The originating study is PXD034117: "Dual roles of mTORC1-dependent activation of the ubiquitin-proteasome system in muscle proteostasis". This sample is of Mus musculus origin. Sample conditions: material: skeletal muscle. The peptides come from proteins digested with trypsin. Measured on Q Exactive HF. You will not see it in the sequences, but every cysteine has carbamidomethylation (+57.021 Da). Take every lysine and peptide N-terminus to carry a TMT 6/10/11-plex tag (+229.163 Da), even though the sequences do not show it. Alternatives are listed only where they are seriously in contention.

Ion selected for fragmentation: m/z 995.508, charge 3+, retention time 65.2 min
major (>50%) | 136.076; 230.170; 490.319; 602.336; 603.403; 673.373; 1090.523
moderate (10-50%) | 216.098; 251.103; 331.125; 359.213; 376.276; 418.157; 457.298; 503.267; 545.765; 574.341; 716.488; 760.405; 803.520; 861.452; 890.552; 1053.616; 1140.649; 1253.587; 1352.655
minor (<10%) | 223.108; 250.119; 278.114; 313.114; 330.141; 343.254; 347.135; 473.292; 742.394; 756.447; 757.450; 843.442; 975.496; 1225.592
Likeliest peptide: EGSVASTNDYVSQNYSYSSILNK [99%]
PTMs: only the fixed ones | Matched intensity: 94% | Backbone bonds with an ion: 18 of 22 | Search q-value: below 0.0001 | Protein match: Ubiquitin carboxyl-terminal hydrolase 47 (Usp47, Q8BY87) | Position in protein: 160-182 | Observed mass: 2983.502 Da | Residues the ladder does not order: G2-S3, S12-Y15
Fragment matches: 376.276 -> y1 +K, 490.319 -> y2 +N, 603.403 -> y3 +L, 716.488 -> y4 +I, 803.520 -> y5 +S, 890.552 -> y6 +S, 1053.616 -> y7 +Y, 1140.649 -> y8 +S, 359.213 -> b1 +E, 503.267 -> b3 +GS, 602.336 -> b4 +V, 673.373 -> b5 +A, 760.405 -> b6 +S, 861.452 -> b7 +T, 975.496 -> b8 +N, 1090.523 -> b9 +D, 1253.587 -> b10 +Y, 1352.655 -> b11 +V, 473.292 -> y2-17, 742.394 -> b6-18, 843.442 -> b7-18, 574.341 -> a4, 1225.592 -> a10, 216.098 -> int. TN, 223.108 -> int. YS-28, 250.119 -> int. NY-28, 251.103 -> int. YS, 278.114 -> int. NY, 313.114 -> int. TND-18, 330.141 -> int. SQN, 331.125 -> int. TND, 418.157 -> int. STND, 136.076 -> immonium Y, 230.170 -> tag ion